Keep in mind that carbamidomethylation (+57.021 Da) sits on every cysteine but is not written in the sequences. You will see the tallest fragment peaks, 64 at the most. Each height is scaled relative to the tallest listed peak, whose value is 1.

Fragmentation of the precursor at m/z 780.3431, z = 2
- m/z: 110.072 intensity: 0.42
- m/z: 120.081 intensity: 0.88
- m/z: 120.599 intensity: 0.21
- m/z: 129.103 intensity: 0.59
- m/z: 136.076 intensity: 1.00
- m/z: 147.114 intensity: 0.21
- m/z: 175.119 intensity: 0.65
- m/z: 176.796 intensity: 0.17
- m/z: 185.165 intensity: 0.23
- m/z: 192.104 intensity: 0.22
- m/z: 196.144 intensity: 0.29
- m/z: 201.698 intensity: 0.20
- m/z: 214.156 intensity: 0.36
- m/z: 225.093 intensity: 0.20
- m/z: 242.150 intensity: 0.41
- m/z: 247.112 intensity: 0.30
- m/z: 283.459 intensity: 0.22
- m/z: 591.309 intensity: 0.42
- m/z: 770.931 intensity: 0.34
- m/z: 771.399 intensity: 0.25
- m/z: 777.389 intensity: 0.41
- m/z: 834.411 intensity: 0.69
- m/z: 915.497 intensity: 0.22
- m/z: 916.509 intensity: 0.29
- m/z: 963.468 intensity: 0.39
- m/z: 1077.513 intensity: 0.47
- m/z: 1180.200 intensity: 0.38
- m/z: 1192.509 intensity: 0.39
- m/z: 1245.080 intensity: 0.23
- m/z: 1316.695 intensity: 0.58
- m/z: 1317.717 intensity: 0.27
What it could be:
1. FGYDNEGWSSLER 0.99
Molecular formula: C69H94N18O24; Explained intensity: 45%; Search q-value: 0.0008; Protein: PGAP2-interacting protein (CWH43, Q9H720); Residues: 437-449
Identified fragments: 120.081 (immonium F), 136.076 (immonium Y), 175.119 (y1), 591.309 (y5), 777.389 (y6), 834.411 (y7), 963.468 (y8), 1077.513 (y9), 1192.509 (y10)

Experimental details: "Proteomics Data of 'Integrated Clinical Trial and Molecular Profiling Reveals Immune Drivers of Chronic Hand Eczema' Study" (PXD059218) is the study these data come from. Sample: Homo sapiens. Proteins were digested with trypsin. The peptide ions were fragmented by HCD; the mass spectrometer was Orbitrap Exploris 480.